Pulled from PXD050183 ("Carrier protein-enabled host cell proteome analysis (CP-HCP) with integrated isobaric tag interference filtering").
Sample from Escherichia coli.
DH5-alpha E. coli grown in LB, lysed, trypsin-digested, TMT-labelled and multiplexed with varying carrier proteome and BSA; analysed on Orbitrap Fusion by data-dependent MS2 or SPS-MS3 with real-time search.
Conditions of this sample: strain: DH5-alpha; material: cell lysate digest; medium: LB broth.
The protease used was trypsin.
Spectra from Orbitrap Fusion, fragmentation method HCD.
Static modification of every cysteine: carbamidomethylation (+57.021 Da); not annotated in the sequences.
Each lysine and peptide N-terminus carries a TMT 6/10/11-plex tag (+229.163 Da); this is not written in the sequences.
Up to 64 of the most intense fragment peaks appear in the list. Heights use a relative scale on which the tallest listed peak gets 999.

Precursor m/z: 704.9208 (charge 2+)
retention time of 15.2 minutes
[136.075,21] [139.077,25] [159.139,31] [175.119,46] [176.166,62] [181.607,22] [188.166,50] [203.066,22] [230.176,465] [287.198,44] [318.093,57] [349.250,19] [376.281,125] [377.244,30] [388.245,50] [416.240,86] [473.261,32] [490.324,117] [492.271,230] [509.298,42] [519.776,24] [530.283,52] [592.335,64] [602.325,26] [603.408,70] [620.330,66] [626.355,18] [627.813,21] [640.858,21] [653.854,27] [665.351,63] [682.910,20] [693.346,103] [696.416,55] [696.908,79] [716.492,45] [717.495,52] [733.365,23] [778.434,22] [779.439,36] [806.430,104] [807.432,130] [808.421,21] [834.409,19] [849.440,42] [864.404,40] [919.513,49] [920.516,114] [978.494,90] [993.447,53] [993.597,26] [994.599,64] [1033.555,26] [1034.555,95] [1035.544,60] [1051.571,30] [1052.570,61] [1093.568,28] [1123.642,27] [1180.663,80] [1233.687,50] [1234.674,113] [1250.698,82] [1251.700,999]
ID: GEGGYLLNK
Conf.: confident
Modifications: only the fixed ones
Theoretical neutral mass: 1407.8128 Da
Share of listed intensity explained: 22%
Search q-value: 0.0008
Source protein: Succinate dehydrogenase flavoprotein subunit (sdhA, P0AC43)
Protein positions: 259-267
Organism: Escherichia coli
Peak assignments: imm(Y) 136.075 | b1 287.198 | y1 376.281 | a2 388.245 | b2 416.240 | b3 473.261 | y2 490.324 | b4 530.283 | y3 603.408 | a5 665.351 | b5 693.346 | prec-NH3++ 696.416 | y4 716.492 | a6 778.434 | b6 806.430 | b7 919.513 | y7 993.597 | b8 1033.555